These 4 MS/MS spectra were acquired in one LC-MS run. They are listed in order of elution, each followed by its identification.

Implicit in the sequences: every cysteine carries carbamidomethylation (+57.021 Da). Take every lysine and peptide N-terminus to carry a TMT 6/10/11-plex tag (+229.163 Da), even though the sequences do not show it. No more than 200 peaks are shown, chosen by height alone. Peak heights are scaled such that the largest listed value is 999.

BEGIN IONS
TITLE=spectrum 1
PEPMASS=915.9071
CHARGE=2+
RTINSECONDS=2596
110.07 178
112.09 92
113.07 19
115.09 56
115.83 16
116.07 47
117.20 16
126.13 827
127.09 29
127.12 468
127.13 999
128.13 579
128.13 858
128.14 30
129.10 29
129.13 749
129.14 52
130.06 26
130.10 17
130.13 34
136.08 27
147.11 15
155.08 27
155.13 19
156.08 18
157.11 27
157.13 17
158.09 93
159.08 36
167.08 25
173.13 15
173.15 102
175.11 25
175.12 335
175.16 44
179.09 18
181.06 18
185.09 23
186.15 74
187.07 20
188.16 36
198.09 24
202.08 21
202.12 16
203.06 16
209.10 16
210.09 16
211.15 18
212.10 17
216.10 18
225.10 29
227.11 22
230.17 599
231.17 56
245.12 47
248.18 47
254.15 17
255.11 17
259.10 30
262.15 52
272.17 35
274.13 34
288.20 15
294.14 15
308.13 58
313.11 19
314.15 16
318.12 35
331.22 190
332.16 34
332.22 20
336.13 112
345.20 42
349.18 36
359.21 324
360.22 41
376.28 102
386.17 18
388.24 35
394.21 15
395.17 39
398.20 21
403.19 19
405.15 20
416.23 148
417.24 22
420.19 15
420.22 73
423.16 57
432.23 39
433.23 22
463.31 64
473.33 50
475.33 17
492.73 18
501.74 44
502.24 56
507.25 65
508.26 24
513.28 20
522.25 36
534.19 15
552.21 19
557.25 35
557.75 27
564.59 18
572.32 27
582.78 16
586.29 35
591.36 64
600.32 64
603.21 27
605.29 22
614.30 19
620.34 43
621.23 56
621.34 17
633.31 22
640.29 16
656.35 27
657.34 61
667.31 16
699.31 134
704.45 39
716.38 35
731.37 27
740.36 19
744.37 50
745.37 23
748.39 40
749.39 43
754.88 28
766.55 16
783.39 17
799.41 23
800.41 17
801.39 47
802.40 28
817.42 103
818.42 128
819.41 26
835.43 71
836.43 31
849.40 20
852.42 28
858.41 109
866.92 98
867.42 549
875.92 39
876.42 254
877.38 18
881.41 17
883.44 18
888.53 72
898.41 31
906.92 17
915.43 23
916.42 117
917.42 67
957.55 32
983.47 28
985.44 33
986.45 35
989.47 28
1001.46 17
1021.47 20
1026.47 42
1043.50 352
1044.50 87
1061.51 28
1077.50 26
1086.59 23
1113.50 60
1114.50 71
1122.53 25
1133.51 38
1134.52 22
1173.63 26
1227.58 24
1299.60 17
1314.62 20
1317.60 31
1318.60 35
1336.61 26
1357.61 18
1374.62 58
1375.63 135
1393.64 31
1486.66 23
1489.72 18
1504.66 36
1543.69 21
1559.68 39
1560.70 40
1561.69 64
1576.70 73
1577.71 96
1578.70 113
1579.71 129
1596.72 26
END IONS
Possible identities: {"EGPSGSGDS(+79.97)QLSASSR": "98%"}
Fragment annotation: imm. R-NH3 at 112.09 | reporter ion at 126.13 | reporter ion at 127.12 | reporter ion at 127.13 | reporter ion at 128.13 | reporter ion at 128.13 | reporter ion at 128.14 | reporter ion at 129.13 | reporter ion at 129.14 | reporter ion at 130.13 | y1-H2O at 157.11 | y1-NH3 at 158.09 | y1 at 175.12 | int GSG at 202.08 | intact tag at 230.17 | intact tag isotope at 231.17 | y2-NH3 at 245.12 | y2 at 262.15 | a1 at 331.22 | y3-NH3 at 332.16 | a1 isotope at 332.22 | y3 at 349.18 | b1 at 359.21 | b1 isotope at 360.22 | int PSGSG at 386.17 | a2 at 388.24 | y4-NH3 at 403.19 | b2 at 416.23 | b2 isotope at 417.24 | y4 at 420.22 | y5 at 507.25 | y5 isotope at 508.26 | b3 at 513.28 | a4 at 572.32 | b4 at 600.32 | y6 at 620.34 | y6 isotope at 621.34 | b5 at 657.34 | a6 at 716.38 | y7-NH3 at 731.37 | b6 at 744.37 | b6 isotope at 745.37 | y7 at 748.39 | b7-H2O at 783.39 | b7 at 801.39 | b7 isotope at 802.40 | y8-H3PO4 at 817.42 | p-H3PO4^2 at 866.92 | b8-H2O at 898.41 | b9-H3PO4 at 985.44 | b9-H3PO4 isotope at 986.45 | y10-H3PO4 at 989.47 | b10-H3PO4 at 1113.50 | b10-H3PO4 isotope at 1114.50 | y12-H3PO4 at 1133.51 | y12-H3PO4 isotope at 1134.52 | y14-H3PO4 at 1317.60 | y14-H3PO4 isotope at 1318.60 | y15-H3PO4 at 1374.62

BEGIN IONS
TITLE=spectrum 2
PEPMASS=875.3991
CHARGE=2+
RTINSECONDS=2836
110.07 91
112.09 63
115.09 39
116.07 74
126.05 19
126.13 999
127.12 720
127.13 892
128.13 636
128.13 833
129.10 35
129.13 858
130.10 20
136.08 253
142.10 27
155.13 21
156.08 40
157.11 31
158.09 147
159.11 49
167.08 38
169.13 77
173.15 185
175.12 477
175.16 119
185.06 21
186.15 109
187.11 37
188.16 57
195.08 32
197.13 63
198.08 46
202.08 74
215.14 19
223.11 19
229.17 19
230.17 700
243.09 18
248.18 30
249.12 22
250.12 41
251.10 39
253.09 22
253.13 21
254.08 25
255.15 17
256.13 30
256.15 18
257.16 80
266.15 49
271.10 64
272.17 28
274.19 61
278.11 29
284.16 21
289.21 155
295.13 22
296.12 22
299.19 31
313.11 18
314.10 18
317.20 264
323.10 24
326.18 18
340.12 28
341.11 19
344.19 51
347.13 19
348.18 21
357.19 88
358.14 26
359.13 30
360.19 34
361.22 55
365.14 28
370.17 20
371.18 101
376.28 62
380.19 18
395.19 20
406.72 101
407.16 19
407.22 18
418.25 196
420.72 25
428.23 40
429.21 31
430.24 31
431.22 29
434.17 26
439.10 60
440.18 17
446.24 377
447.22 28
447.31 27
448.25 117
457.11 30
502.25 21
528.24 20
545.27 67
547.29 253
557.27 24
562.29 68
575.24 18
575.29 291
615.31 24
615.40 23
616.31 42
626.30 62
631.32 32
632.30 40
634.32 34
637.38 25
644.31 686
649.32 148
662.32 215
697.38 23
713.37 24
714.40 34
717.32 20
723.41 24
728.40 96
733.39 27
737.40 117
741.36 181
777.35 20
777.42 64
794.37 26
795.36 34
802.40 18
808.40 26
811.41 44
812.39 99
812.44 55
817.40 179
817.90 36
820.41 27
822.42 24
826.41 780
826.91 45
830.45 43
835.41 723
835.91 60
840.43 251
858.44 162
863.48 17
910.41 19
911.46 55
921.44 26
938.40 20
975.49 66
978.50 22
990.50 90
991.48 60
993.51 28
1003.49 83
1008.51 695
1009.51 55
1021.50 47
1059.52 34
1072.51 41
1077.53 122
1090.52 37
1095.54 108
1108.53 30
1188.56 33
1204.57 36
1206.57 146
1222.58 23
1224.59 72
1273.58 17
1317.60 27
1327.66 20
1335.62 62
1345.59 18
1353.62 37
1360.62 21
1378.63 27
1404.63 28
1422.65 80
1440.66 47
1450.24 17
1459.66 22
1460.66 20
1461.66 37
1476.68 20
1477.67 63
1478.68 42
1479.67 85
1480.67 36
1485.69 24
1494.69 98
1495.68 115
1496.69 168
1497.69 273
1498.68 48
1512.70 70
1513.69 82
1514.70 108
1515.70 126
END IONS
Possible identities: {"SEES(+79.97)PVYSNSSVR": "99%"}
Fragment annotation: imm. R-NH3 at 112.09 | reporter ion at 126.13 | reporter ion at 127.12 | reporter ion at 127.13 | reporter ion at 128.13 | reporter ion at 128.13 | reporter ion at 129.13 | imm. Y at 136.08 | y1-H2O at 157.11 | y1-NH3 at 158.09 | int SV-CO at 159.11 | int PV-CO at 169.13 | y1 at 175.12 | int SV at 187.11 | int PV at 197.13 | int SN at 202.08 | int YS-CO at 223.11 | intact tag at 230.17 | int YS at 251.10 | y2-NH3 at 257.16 | y2 at 274.19 | a1 at 289.21 | b1 at 317.20 | y3-NH3 at 344.19 | int YSN-H2O at 347.13 | int PVY at 360.19 | y3 at 361.22 | int YSN at 365.14 | a2 at 418.25 | b2-H2O at 428.23 | y4-H2O at 430.24 | y4-NH3 at 431.22 | b2 at 446.24 | y8-H2O^2 at 447.22 | y4 at 448.25 | y5-NH3 at 545.27 | a3 at 547.29 | b3-H2O at 557.27 | y5 at 562.29 | b3 at 575.29 | y6-H2O at 631.32 | y6-NH3 at 632.30 | b4-H3PO4 at 644.31 | y6 at 649.32 | b5-H3PO4 at 741.36 | y7-H2O at 794.37 | y7-NH3 at 795.36 | y7 at 812.39 | p-H3PO4^2 at 826.41 | p-H3PO4^2 isotope at 826.91 | b6-H3PO4 at 840.43 | a6 at 910.41 | y8 at 911.46 | b6 at 938.40 | y9-H2O at 990.50 | y9-NH3 at 991.48 | b7-H3PO4 at 1003.49 | y9 at 1008.51 | y9 isotope at 1009.51 | y10-H3PO4 at 1077.53 | b8-H3PO4 at 1090.52 | b9-H3PO4 at 1204.57 | y11-H3PO4 at 1206.57 | y12-H3PO4 at 1335.62 | b11-H3PO4 at 1378.63

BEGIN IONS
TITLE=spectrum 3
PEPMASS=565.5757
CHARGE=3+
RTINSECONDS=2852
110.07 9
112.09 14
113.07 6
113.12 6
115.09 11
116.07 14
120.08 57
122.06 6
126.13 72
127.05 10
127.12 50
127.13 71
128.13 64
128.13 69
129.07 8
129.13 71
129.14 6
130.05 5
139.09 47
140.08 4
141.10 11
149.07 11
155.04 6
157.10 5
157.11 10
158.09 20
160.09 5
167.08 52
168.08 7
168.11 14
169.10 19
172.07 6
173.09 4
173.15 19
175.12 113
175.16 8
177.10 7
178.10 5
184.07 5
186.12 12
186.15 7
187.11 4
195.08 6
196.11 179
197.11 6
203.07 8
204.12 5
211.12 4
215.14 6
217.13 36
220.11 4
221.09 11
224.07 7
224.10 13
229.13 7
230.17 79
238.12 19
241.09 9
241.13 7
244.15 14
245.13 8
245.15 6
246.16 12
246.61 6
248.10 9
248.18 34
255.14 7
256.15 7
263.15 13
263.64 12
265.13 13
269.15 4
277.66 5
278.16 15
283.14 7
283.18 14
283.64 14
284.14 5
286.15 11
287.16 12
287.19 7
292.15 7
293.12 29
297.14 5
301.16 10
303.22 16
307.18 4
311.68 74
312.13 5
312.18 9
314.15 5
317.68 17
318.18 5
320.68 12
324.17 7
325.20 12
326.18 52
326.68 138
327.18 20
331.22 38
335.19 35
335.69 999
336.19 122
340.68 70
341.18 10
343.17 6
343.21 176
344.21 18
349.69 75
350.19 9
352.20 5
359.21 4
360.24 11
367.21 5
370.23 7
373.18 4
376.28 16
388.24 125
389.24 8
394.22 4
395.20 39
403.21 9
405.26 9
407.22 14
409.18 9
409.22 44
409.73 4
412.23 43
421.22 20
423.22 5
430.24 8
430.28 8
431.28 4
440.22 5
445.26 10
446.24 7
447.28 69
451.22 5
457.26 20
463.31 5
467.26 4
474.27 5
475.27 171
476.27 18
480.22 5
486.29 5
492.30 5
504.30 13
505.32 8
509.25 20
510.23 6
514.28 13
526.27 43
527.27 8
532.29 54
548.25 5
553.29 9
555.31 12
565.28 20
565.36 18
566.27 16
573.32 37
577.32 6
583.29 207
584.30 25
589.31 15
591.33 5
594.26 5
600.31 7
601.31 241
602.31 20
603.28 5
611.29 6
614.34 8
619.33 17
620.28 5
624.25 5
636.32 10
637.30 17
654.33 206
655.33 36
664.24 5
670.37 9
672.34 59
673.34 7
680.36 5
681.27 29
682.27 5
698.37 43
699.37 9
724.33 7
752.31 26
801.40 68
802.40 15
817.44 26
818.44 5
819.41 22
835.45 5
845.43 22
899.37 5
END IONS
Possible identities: {"TGSGS(+79.97)PFAGNS(+79.97)PAR": "99%"}
Fragment annotation: imm. R-NH3 at 112.09 | imm. F at 120.08 | reporter ion at 126.13 | reporter ion at 127.12 | reporter ion at 127.13 | reporter ion at 128.13 | reporter ion at 128.13 | int AG at 129.07 | reporter ion at 129.13 | reporter ion at 129.14 | int PA-CO at 141.10 | y1-H2O at 157.11 | y1-NH3 at 158.09 | int PA at 169.10 | int GN at 172.07 | y1 at 175.12 | int PF-CO at 217.13 | y2-NH3 at 229.13 | intact tag at 230.17 | int PF at 245.13 | y2 at 246.16 | y5-H3PO4^2 at 263.64 | y6-H3PO4^2 at 292.15 | a1 at 303.22 | y3-H2O at 325.20 | y3-NH3 at 326.18 | y3-NH3 isotope at 327.18 | b1 at 331.22 | y3 at 343.21 | y3 isotope at 344.21 | a2 at 360.24 | b2-H2O at 370.23 | int PFAG at 373.18 | b2 at 388.24 | b2 isotope at 389.24 | y4-H3PO4 at 412.23 | a3 at 447.28 | b3-H2O at 457.26 | b3 at 475.27 | b3 isotope at 476.27 | a4 at 504.30 | b4-H2O at 514.28 | y5-H3PO4 at 526.27 | y5-H3PO4 isotope at 527.27 | b4 at 532.29 | y6-H3PO4 at 583.29 | y6-H3PO4 isotope at 584.30 | b5-H3PO4 at 601.31 | b5-H3PO4 isotope at 602.31 | y5 at 624.25 | y7-H3PO4 at 654.33 | y7-H3PO4 isotope at 655.33 | y6-NH3 at 664.24 | y6 at 681.27 | y6 isotope at 682.27 | b6-H3PO4 at 698.37 | b6-H3PO4 isotope at 699.37 | y7 at 752.31 | y8-H3PO4 at 801.40 | y8-H3PO4 isotope at 802.40 | b7-H3PO4 at 845.43 | y8 at 899.37

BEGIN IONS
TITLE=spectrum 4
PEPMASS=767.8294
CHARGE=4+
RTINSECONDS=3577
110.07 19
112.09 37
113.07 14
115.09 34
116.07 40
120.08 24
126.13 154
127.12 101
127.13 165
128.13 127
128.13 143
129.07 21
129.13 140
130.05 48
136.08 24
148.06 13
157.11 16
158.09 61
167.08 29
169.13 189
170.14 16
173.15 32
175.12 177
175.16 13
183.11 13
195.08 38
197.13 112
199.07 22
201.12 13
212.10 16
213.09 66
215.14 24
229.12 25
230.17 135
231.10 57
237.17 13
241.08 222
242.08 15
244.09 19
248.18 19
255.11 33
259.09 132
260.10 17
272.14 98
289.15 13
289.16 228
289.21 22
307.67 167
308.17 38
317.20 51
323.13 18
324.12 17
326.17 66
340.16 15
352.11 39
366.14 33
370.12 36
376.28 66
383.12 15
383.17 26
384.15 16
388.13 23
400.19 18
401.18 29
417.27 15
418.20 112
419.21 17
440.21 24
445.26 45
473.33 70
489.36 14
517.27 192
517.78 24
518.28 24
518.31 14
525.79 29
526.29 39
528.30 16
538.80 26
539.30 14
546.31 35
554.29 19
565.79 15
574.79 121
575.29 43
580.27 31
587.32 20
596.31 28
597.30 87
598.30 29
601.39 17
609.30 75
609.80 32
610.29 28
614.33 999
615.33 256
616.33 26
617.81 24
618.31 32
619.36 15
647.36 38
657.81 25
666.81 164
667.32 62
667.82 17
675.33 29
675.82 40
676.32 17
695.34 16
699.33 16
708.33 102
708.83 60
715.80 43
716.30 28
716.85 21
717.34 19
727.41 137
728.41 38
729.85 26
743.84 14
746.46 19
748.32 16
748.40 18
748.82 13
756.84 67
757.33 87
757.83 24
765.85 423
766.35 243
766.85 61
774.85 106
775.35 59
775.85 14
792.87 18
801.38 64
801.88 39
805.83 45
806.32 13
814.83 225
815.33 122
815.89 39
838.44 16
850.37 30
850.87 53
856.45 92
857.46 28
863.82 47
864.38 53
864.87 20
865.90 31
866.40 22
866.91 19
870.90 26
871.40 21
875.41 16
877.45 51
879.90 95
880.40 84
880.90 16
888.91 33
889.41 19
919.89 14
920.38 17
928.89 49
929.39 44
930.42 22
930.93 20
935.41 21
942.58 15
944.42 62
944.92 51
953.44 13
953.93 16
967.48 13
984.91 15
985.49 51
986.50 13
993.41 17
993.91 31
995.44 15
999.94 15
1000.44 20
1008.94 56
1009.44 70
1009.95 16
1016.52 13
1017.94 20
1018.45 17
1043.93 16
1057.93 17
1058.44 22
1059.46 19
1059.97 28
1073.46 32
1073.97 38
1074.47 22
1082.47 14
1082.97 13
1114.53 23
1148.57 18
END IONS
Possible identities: {"SQTTTERDS(+79.97)DT(+79.97)DVEEEELPVENR": "99%"}
Fragment annotation: imm. R-NH3 at 112.09 | reporter ion at 126.13 | reporter ion at 127.12 | reporter ion at 127.13 | reporter ion at 128.13 | reporter ion at 128.13 | reporter ion at 129.13 | y1-H2O at 157.11 | y1-NH3 at 158.09 | int PV-CO at 169.13 | int PV-CO isotope at 170.14 | y1 at 175.12 | int PV at 197.13 | int VE-CO at 201.12 | int TE-H2O at 213.09 | int VE at 229.12 | intact tag at 230.17 | int TE at 231.10 | int EE-H2O at 241.08 | int EE-H2O isotope at 242.08 | int EN at 244.09 | int EE at 259.09 | int EE isotope at 260.10 | y2-NH3 at 272.14 | y2 at 289.16 | a1 at 289.21 | y5^2 at 307.67 | y5^2 isotope at 308.17 | b1 at 317.20 | int PVE at 326.17 | int EEE-H2O at 370.12 | int EEE at 388.13 | y3-H2O at 400.19 | y3-NH3 at 401.18 | a2 at 417.27 | y3 at 418.20 | y3 isotope at 419.21 | int PVEN at 440.21 | b2 at 445.26 | y4 at 517.27 | y4 isotope at 518.28 | a3 at 518.31 | b3-H2O at 528.30 | b3 at 546.31 | b8-H2O^2 at 565.79 | b8^2 at 574.79 | b8^2 isotope at 575.29 | y5-H2O at 596.31 | y5-NH3 at 597.30 | y5-NH3 isotope at 598.30 | b9-H3PO4^2 at 609.30 | b9-H3PO4^2 isotope at 609.80 | y5 at 614.33 | y5 isotope at 615.33 | y5 2nd isotope at 616.33 | a4 at 619.36 | b4 at 647.36 | b10-H3PO4^2 at 666.81 | b10-H3PO4^2 isotope at 667.32 | b10-H3PO4^2 2nd isotope at 667.82 | b10^2 at 715.80 | b10^2 isotope at 716.30 | y6 at 727.41 | y6 isotope at 728.41 | b5 at 748.40 | b11-H3PO4^2 at 757.33 | b11-H3PO4^2 isotope at 757.83 | b12-H3PO4^2 at 814.83 | y7-H2O at 838.44 | y7 at 856.45 | y7 isotope at 857.46 | b12^2 at 863.82 | b6 at 877.45 | b14-H3PO4^2 at 928.89 | b14-H3PO4^2 isotope at 929.39 | y8-H2O at 967.48 | y8 at 985.49 | y8 isotope at 986.50 | b15-H3PO4^2 at 993.41 | b15-H3PO4^2 isotope at 993.91 | b7-NH3 at 1016.52 | b16-H3PO4^2 at 1057.93 | b16-H3PO4^2 isotope at 1058.44 | y9 at 1114.53 | b8 at 1148.57

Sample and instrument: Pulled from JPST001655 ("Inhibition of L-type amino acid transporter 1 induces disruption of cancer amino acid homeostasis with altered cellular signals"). Source organism: Homo sapiens. Sample conditions: material: biliary tract cancer cells; strain: KKU-100; time: 15 min; extract: Fe(III)-IMAC phosphopeptide enrichment. The enzyme used for digestion was trypsin. For these measurements the instrument was Q Exactive.